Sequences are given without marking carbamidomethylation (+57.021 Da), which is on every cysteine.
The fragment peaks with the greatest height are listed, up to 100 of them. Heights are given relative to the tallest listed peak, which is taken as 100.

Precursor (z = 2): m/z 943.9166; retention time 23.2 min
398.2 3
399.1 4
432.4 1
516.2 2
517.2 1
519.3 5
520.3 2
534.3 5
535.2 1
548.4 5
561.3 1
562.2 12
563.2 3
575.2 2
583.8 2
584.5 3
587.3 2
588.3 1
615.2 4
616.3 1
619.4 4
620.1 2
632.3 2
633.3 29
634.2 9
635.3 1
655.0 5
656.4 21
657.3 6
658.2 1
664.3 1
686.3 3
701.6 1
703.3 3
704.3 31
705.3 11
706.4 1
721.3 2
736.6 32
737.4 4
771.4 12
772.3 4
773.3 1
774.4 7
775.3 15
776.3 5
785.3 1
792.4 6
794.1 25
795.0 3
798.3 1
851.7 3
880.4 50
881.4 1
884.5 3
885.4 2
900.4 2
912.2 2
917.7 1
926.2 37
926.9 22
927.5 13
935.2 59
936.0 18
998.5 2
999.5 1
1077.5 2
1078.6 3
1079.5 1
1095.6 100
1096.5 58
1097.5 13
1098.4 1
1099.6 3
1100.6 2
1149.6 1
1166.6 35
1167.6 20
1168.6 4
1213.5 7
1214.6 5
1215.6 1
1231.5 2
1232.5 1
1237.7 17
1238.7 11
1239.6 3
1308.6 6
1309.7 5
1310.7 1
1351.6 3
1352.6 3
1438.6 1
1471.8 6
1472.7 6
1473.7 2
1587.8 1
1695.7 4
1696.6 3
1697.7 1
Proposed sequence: QGDDYAAAPNIDHSQER
Probability: 99%
Molecular formula: C77H115N25O31
Mass error: -0.2 ppm
Matched intensity: 73%
Bond coverage: 11 of 16
Species: Chlamydomonas reinhardtii
Order not fixed by the main ion series: Q1-D3, S14-R17
Interpreted peaks:
1095.6: y9
935.2: precursor-H2O(2+)
1096.5: y9+i
1166.6: y10
736.6: y13(2+)
704.3: b7-NH3
633.3: b6-NH3
794.1: y14(2+)
656.4: y5
1167.6: y10+i
1237.7: y11
775.3: b8-NH3
562.2: b5-NH3
771.4: y6
705.3: b7-NH3+i
1238.7: y11+i
634.2: b6-NH3+i
774.4: b8-H2O
1213.5: b12-H2O
657.3: y5+i
1308.6: y12
792.4: b8
1471.8: y13
1472.7: y13+i
548.4: y9(2+)
519.3: y4
655.0: y12(2+)
776.3: b8-NH3+i
1309.7: y12+i
619.4: y11(2+)
399.1: b4-NH3
772.3: y6+i
1695.7: b16-NH3
563.2: b5-NH3+i
1078.6: y9-NH3
1696.6: b16-NH3+i
1099.6: b11-NH3
884.5: y7
703.3: b7-H2O
398.2: b4-H2O
1351.6: b13-NH3
1352.6: b13-NH3+i
583.8: y10(2+)
998.5: y8
1077.5: y9-H2O
721.3: b7
1100.6: b11-NH3+i
520.3: y4+i
885.4: y7+i
1079.5: y9-NH3+i
999.5: y8+i

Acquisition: The biological source of the sample is Chlamydomonas reinhardtii. Sample details: run type: fraction series; material: whole cells; fraction: 50. The peptides come from proteins digested with trypsin. Fragmented using CID. Fragment masses are of low resolution, good to about 0.5 m/z.